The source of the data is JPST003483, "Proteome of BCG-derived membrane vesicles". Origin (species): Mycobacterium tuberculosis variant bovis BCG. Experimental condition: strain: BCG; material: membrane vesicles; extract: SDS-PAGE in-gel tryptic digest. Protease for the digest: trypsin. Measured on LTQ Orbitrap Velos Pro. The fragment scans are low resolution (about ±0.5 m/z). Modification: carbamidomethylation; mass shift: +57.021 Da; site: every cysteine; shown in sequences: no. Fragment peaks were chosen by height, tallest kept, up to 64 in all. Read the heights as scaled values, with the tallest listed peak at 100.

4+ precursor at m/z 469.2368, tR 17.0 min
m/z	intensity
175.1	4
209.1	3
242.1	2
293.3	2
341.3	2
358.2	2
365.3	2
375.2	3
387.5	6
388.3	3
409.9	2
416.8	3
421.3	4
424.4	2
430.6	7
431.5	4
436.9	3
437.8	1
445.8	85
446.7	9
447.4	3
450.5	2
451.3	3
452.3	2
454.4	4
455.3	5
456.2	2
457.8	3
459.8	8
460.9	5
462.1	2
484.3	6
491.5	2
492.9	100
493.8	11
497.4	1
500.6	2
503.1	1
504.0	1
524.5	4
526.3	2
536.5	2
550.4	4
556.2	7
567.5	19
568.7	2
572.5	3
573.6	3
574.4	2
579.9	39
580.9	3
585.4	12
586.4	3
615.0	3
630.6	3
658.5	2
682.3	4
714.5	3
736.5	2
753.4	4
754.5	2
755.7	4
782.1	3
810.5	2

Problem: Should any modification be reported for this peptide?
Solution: Nope.

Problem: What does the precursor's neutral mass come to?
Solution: Mass (neutral) 1872.918 Da, computed as (m/z − 1.00728) × 4.

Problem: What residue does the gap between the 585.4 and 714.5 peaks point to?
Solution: The interval measures 129.1 and matches glutamate (E), residue mass 129.0.

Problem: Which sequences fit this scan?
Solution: HARPPSEDNREPIAER
Chance of being right: 0.99

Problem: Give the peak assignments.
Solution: 175.1: y1, 375.2: y3, 585.4: y5, 714.5: y6, 492.9: y8²⁺, 615.0: y10²⁺, 579.9: y15³⁺, 209.1: b2, 445.8: b8²⁺, 567.5: b15³⁺ or y5-H2O, 586.4: y5 isotope

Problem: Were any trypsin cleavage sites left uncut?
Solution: Yes: after R10 (1 in all).